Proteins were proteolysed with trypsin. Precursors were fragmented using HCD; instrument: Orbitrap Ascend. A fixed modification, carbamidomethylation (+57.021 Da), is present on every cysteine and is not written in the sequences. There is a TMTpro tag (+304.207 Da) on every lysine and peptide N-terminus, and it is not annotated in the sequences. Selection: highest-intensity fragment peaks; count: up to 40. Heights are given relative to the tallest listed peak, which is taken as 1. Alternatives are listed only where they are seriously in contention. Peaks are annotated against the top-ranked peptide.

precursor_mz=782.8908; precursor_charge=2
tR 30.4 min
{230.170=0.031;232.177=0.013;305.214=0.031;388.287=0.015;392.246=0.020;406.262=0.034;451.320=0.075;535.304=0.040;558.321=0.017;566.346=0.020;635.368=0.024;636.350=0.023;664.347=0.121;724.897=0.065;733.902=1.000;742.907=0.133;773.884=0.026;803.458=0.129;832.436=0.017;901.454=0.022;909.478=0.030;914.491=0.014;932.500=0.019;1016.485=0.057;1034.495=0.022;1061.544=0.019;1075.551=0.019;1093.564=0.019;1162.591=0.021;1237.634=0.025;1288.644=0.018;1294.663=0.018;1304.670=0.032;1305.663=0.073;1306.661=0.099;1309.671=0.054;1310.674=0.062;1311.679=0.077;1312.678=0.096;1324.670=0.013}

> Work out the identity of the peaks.
451.320 y1; 566.346 y2; 406.262 b1; 535.304 b2; 664.347 b3; 832.436 b5; 635.368 y3-H3PO4; 803.458 y5-H3PO4; 932.500 y6-H3PO4; 1061.544 y7-H3PO4; 901.454 b6-H3PO4; 1016.485 b7-H3PO4; 636.350 a3; 733.902 parent-H3PO4++; 773.884 parent-H2O++; 305.214 cleaved tag

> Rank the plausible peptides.
1. TEEPAS[+79.9663]DK 99%

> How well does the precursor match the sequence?
Calculated m/z: 782.8912; error: -0.5 ppm.